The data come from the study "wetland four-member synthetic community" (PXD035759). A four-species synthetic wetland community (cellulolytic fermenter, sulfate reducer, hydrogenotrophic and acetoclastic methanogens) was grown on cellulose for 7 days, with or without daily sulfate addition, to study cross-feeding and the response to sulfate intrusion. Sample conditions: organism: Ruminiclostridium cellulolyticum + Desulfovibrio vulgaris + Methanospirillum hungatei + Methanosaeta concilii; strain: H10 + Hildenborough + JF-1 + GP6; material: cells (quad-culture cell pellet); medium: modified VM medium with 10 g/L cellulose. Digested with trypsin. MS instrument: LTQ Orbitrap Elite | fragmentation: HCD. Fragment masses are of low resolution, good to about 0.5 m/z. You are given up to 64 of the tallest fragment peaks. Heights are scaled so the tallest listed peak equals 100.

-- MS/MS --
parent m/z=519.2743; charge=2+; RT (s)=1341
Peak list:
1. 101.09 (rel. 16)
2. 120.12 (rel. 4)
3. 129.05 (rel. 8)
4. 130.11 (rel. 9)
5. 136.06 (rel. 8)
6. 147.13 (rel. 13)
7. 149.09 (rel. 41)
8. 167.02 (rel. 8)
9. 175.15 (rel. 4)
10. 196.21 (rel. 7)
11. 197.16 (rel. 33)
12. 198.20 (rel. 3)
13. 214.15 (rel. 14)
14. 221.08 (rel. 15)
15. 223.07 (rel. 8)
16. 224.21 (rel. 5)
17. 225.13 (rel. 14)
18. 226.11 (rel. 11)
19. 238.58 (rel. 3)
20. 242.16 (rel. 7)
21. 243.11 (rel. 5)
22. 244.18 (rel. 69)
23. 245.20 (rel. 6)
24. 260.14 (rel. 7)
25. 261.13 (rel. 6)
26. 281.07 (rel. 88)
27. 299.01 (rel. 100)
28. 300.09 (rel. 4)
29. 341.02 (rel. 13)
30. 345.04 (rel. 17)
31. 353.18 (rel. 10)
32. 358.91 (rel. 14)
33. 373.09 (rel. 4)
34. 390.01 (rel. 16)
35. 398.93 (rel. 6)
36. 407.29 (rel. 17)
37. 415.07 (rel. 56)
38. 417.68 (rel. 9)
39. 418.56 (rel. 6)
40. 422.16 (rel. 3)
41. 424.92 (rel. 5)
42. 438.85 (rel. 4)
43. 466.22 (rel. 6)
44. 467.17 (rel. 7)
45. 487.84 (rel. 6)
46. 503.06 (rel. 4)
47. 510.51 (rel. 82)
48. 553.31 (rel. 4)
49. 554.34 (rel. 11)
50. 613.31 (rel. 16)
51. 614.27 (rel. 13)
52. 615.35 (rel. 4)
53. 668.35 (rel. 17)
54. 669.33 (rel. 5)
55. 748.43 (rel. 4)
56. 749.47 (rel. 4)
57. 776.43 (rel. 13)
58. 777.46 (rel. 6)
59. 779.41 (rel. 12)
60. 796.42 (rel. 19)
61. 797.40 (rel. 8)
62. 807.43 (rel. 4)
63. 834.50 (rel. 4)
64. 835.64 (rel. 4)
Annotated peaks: 147.13 [y1 +K], 244.18 [y2 +P], 407.29 [y3 +Y], 554.34 [y4 +F], 668.35 [y5 +N], 796.42 [y6 +Q], 242.16 [b2 +QL], 129.05 [y1-H2O], 130.11 [y1-NH3], 779.41 [y6-NH3], 225.13 [b2-NH3], 353.18 [b3-NH3], 466.22 [b4-H2O], 467.17 [b4-NH3], 613.31 [b5-H2O], 776.43 [b6-H2O], 101.09 [a1], 214.15 [a2], 510.51 [precursor-H2O²⁺], 120.12 [immonium F], 136.06 [immonium Y], 669.33 [y5 iso1], 797.40 [y6 iso1]
Peptide call: QLQNFYPK - 99%
Mods: none; Calculated mass: 1036.5342 Da; Intensity explained: 41%; Cleavages seen: 6 of 7; Species: Ruminiclostridium cellulolyticum